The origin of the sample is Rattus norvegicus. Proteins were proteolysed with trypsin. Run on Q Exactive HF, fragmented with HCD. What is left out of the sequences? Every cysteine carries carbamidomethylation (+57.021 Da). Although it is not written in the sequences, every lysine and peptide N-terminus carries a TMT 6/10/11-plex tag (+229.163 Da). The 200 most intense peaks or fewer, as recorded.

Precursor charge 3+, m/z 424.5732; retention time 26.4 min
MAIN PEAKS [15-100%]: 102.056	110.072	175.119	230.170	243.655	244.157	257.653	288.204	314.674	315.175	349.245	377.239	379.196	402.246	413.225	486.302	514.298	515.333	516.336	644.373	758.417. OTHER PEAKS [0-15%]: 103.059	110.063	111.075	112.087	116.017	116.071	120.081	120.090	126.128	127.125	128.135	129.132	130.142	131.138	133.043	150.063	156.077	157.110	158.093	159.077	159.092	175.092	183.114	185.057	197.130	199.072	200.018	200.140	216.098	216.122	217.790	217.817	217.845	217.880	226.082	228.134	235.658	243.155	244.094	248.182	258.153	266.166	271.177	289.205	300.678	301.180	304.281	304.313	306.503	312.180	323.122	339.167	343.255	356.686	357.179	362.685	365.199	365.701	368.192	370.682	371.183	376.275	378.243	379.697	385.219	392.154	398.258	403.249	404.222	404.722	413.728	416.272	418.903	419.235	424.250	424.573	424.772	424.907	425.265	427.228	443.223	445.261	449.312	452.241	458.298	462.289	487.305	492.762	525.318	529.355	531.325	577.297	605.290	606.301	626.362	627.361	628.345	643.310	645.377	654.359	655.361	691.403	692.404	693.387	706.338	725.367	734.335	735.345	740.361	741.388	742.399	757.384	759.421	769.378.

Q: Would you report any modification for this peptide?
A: No modification to report.

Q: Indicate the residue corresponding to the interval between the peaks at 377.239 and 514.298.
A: With a residue mass of 137.059, histidine (H) matches the gap of 137.059.

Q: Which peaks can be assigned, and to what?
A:
- y1, 175.12
- y2, 288.20
- y3, 402.25
- y4, 515.33
- y5, 644.37
- y6, 758.42
- b1, 377.24
- b2, 514.30
- b2++, 257.65
- b3, 628.35
- b3++, 314.67
- b4, 757.38
- b4++, 379.20
- b6++, 492.76
- y1-H2O, 157.11
- y1-NH3, 158.09
- y2-NH3, 271.18
- y3-NH3, 385.22
- y5-H2O, 626.36
- y6-NH3, 741.39
- b4-NH3, 740.36
- b4-NH3++, 370.68
- b5-NH3++, 427.23
- a1, 349.25
- a2, 486.30
- p-NH3+++, 418.90
- p+++, 424.57
- int LN-CO, 200.14
- int NE-CO, 216.10
- int NE-H2O, 226.08
- int LN, 228.13
- int NE, 244.09
- int NEL-H2O, 339.17
- int NEL, 357.18
- imm E, 102.06
- imm H, 110.07
- imm R-NH3, 112.09
- imm F, 120.08
- cleaved tag, 230.17
- reporter, 126.13
- reporter, 127.13
- reporter, 128.14
- reporter, 129.13
- reporter, 130.14
- reporter, 131.14
- imm E iso1, 103.06
- imm H iso1, 111.08
- b2++ iso1, 258.15
- y2 iso1, 289.21
- b3++ iso1, 315.18
- b4-NH3++ iso1, 371.18
- b1 iso1, 378.24
- b4++ iso1, 379.70
- y3 iso1, 403.25
- p-NH3+++ iso1, 419.24
- a2 iso1, 487.31
- y4 iso1, 516.34
- y5-H2O iso1, 627.36
- y5 iso1, 645.38
- y6 iso1, 759.42

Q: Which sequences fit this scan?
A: FHNELNLR (almost certain, 99%)

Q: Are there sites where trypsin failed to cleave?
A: No.